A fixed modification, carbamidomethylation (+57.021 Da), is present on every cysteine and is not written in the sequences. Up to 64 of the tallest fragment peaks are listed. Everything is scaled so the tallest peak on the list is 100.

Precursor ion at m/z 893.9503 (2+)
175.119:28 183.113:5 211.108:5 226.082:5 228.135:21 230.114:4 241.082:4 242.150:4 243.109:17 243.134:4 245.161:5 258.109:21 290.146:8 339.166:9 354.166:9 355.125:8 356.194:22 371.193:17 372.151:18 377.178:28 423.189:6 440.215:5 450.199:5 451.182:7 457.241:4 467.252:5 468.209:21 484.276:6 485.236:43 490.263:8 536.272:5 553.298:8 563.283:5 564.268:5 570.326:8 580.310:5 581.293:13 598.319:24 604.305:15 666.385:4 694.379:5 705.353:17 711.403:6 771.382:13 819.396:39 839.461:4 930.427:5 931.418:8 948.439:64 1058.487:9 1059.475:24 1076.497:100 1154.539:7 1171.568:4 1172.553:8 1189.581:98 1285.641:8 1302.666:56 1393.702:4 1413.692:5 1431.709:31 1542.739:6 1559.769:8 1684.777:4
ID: LNQELLQENTNLSDR [high]
Modifications: none; Monoisotopic mass: 1785.8857 Da; Share of listed intensity explained: 90%; Cleavages seen: 13 of 14; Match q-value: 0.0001; Protein match: DNA ligase (lig, P73196); Residues: 136-150; Protein's organism: Synechocystis sp.
Assignments: y1 175.119, b2-NH3 211.108, b2 228.135, QE-CO internal 230.114, LQ internal 242.150, NQ internal 243.109, EL internal 243.134, QE internal 258.109, y2 290.146, b3-NH3 339.166, b3 356.194, QEL internal 371.193, NQE internal 372.151, y3 377.178, a4 457.241, b4-NH3 468.209, QELL internal 484.276, b4 485.236, y4 490.263, a5 570.326, b5-H2O 580.310, b5-NH3 581.293, b5 598.319, y5 604.305, b6-NH3 694.379, y6 705.353, b6 711.403, y13-H2O²⁺ 771.382, y7 819.396, b7 839.461, y8-H2O 930.427, y8-NH3 931.418, y8 948.439, y9-H2O 1058.487, y9-NH3 1059.475, y9 1076.497, y10-H2O 1171.568, y10-NH3 1172.553, y10 1189.581, y11-NH3 1285.641, y11 1302.666, b12-NH3 1393.702, y12-H2O 1413.692, y12 1431.709, y13-NH3 1542.739, y13 1559.769

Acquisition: This sample is of Synechocystis sp. PCC 6803 substr. GT-I origin. The sample: strain: PCC 6803 substrain GT-I; material: cells; medium: BG-11; setting: turbidostat photobioreactor, artificial day-night light regime, 7% CO2. Protease used: trypsin. The measurements used Q Exactive HF as the mass spectrometer and HCD for fragmentation.